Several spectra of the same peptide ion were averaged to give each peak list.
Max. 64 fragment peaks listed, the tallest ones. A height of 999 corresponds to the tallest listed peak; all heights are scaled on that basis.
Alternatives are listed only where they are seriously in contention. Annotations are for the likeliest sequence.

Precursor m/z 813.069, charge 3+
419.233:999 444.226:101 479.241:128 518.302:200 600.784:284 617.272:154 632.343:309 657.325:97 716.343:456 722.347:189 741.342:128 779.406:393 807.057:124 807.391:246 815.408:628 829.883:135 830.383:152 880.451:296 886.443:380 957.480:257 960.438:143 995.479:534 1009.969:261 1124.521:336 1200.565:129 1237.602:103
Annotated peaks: y3+ = 419.233, y4+ = 518.302, y5+ = 632.343, y6+ = 779.406, y7+ = 880.451, y8+ = 995.479, y9+ = 1124.521, y10+ = 1237.602, b5+ = 617.272, b6+ = 716.343, b7+ = 815.408, b8+ = 886.443, b9+ = 957.480, b9++ = 479.241, b11+ = 1200.565, b11++ = 600.784, b12++ = 657.325, b15++ = 829.883, b17++ = 960.438, b18++ = 1009.969, p-H2O+++ = 807.057, p-H2O+++ M+1 = 807.391, b15++ M+1 = 830.383
Shortlist: {"FHFNAVVAAQDLEDTFNVPFR": "confident, 99%"}
Mods: none | Chemical formula: C113H161N29O32 | Intensity explained: 94% | Residues the ladder does not order: F1-A5, Q10-D11, P19-R21

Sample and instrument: Derived from Zea mays. The experiment used CID for fragmentation.